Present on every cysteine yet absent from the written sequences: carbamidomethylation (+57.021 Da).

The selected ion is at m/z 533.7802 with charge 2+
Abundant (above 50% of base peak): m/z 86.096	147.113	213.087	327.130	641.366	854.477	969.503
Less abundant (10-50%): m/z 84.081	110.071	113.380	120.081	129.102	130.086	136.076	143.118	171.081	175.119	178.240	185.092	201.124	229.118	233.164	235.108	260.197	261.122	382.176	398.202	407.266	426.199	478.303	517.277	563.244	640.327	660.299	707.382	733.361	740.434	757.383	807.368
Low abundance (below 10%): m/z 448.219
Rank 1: PDNVYAFLK (very strong)
Mods: none
Formula: C51H75N11O14
Calculated mass: 1065.5495 Da
Precursor mass error: -3.4 ppm
Backbone bonds with an ion: 8 of 8
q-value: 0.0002
Neutral mass: 1065.546 Da
Specificity: one end was not made by the enzyme
Residues whose order the peaks leave open: none
Peaks accounted for:
y1+: 147.113
y2+: 260.197
y3+: 407.266
y4+: 478.303
y5+: 641.366
y6+: 740.434
y7+: 854.477
y8+: 969.503
b2+: 213.087
b3+: 327.130
b4+: 426.199
b6+: 660.299
b7+: 807.368
y1-H2O+: 129.102
y1-NH3+: 130.086
a2+: 185.092
a4+: 398.202
int YA: 235.108
int YAF: 382.176
int NVYA: 448.219
imm(K-NH3): 84.081
imm(L/I): 86.096
imm(F): 120.081
imm(Y): 136.076

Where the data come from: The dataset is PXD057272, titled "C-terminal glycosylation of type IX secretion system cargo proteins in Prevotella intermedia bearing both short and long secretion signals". Organism(s): Prevotella intermedia ATCC 25611 = DSM 20706. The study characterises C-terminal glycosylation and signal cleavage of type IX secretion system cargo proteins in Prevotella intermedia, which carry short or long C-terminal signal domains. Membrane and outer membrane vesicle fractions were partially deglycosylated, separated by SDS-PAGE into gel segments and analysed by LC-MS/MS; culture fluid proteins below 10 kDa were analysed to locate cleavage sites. Sample conditions: strain: ATCC 25611; medium: brain-heart infusion and tryptic soy broth with hemin, vitamin K and cysteine; time: 24 h growth. Enzyme: trypsin. Acquired on Orbitrap Fusion Lumos with HCD.